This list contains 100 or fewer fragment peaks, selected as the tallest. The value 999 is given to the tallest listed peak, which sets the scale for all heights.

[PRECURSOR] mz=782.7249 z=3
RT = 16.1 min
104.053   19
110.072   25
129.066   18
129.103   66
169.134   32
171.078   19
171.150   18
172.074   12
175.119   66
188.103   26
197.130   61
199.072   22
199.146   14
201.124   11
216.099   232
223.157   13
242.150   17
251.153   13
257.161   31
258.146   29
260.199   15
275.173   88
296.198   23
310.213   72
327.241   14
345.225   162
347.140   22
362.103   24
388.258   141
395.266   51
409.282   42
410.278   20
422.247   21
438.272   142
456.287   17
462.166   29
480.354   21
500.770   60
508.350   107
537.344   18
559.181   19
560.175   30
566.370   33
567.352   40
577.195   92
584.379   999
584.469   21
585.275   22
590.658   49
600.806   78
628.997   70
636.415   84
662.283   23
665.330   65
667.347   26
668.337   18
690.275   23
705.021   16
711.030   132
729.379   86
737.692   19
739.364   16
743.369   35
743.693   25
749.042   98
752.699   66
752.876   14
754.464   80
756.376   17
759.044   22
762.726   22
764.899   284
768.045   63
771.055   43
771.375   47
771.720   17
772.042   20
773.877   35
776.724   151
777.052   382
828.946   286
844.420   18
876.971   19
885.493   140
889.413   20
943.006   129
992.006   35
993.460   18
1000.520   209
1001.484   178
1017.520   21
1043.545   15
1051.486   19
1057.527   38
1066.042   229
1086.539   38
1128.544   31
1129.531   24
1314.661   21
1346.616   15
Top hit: TNMDDIKAKEAEANRQADVAR
Estimated confidence: almost certain, 99%
Formula: C94H160N32O36S | Error: +5.7 ppm | Matched intensity: 54% | Protein match: Methyl-accepting chemotaxis protein, putative (DVU_3035, Q726S1) | Protein positions: 225-245 | Measured neutral mass: 2345.153 Da | Residues the ladder does not order: A11-E12, A13-R15, Q16-D18, V19-A20
Fragment matches:
immonium M 104.053
y1 175.119
a2 188.103
b2-NH3 199.072
b2 216.099
internal KE 258.146
y3 345.225
b3 347.140
internal MDD 362.103
b4 462.166
y9++ 500.770
b5-H2O 559.181
b5-NH3 560.175
b5 577.195
y11++ 600.806
a6 662.283
y12++ 665.330
y18+++ 667.347
b6 690.275
y19+++ 711.030
y13++ 729.379
y20+++ 749.042
y14-NH3++ 756.376
y14++ 764.899
prec-H2O+++ 776.724
prec-NH3+++ 777.052
y15++ 828.946
b15++ 844.420
y16-NH3++ 876.971
y16++ 885.493
b8 889.413
y17++ 943.006
y18-NH3++ 992.006
y9 1000.520
b18++ 1001.484
b9 1017.520
y19-NH3++ 1057.527
y19++ 1066.042
b20++ 1086.539
b10-H2O 1128.544
b10-NH3 1129.531
b12 1346.616

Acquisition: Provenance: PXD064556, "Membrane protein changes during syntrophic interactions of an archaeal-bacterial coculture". The study covers Nitratidesulfovibrio vulgaris str. Hildenborough and Methanococcus maripaludis S2. Sample details: material: whole cells; medium: CCMA medium, anaerobic, 37 °C; time: stationary phase. Proteins were cut into peptides with trypsin. Fragment spectra were generated by HCD and measured on Orbitrap Exploris 480.